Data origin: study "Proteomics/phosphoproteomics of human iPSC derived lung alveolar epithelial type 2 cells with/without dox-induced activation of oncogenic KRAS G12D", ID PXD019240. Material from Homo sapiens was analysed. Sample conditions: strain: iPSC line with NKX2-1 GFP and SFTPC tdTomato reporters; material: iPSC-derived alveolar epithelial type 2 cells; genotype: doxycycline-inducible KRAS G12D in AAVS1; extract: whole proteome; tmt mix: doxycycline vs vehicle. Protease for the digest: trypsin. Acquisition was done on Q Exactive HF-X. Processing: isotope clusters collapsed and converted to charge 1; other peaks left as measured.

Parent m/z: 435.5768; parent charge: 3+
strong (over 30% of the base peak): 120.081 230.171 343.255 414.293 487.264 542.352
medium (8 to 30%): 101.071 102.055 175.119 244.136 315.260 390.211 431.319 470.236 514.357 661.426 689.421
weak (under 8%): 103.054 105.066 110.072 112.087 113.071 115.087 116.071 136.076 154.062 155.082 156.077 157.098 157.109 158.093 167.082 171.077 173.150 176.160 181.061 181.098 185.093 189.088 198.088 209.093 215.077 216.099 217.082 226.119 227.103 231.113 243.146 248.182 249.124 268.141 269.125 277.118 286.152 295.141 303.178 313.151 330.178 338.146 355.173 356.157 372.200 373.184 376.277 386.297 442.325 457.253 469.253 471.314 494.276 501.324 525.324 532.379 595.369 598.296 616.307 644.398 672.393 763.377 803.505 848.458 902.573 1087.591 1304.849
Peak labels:
immonium Q	101.071
immonium E	102.055
immonium R-17	112.087
immonium F	120.081
internal-PS-28	157.098
y1-18	157.109
y1-17	158.093
internal-PS-18	167.082
y1	175.119
internal-PS	185.093
internal-SQ-18	198.088
internal-EP-18	209.093
internal-SQ	216.099
internal-EP	227.103
intact tag	230.171
y4^2+	244.136
internal-FE-28	249.124
internal-FE	277.118
y2-17	286.152
internal-PSQ-18	295.141
y2	303.178
internal-PSQ	313.151
a1	315.260
b1	343.255
y3-18	372.200
y3-17	373.184
a2	386.297
y3	390.211
b2	414.293
y4-18	469.253
y4-17	470.236
y4	487.264
a3	514.357
b3-17	525.324
b3	542.352
y5-18	598.296
y5	616.307
a4	661.426
b4-17	672.393
b4	689.421
y6	763.377
First choice: [TMT6plex]-LAQFEPSQR
Assignment confidence: 99%
Chemical formula: C55[13C]4H94N15[15N]O17
Monoisotopic mass: 1303.7087 Da
Precursor mass error: -0.1 ppm
Explained intensity: 84%
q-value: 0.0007
Source protein: ATP-dependent RNA helicase A (DHX9, Q08211)
Residues: 315-323
Precursor neutral mass: 1303.709 Da